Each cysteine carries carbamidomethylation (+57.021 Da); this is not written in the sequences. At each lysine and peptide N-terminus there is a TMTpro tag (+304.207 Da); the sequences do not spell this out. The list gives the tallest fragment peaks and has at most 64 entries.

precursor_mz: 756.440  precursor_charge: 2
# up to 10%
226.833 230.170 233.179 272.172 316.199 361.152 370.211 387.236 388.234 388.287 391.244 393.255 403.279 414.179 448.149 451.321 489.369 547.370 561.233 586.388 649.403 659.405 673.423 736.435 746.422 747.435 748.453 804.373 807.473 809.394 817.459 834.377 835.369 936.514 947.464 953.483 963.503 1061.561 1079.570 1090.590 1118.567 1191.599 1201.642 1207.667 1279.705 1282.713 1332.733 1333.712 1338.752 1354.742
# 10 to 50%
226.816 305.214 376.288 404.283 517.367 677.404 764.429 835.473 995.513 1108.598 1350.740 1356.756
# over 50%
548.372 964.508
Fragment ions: 451.321 is y1 +K, 548.372 is y2 +P, 748.453 is y4 +AE, 995.513 is y6 +CS, 1108.598 is y7 +I, 404.283 is b1 +V, 517.367 is b2 +I, 677.404 is b3 +C, 764.429 is b4 +S, 835.473 is b5 +A, 964.508 is b6 +E, 1061.561 is b7 +P, 659.405 is y3-H2O, 1090.590 is y7-H2O, 746.422 is b4-H2O, 817.459 is b5-H2O, 376.288 is a1, 489.369 is a2, 649.403 is a3, 736.435 is a4, 807.473 is a5, 936.514 is a6, 747.435 is precursor-H2O^2, 361.152 is internal ICS, 448.149 is internal CSAE, 305.214 is tag ion
Putative IDs:
  VICSAEPK (prob. 0.99)
Modified residues: only the fixed ones
Theoretical neutral mass: 1510.8674 Da
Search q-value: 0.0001
Order not fixed by the main ion series: none

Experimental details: The enzyme used for digestion was trypsin. The measurements were made on Orbitrap Fusion Lumos.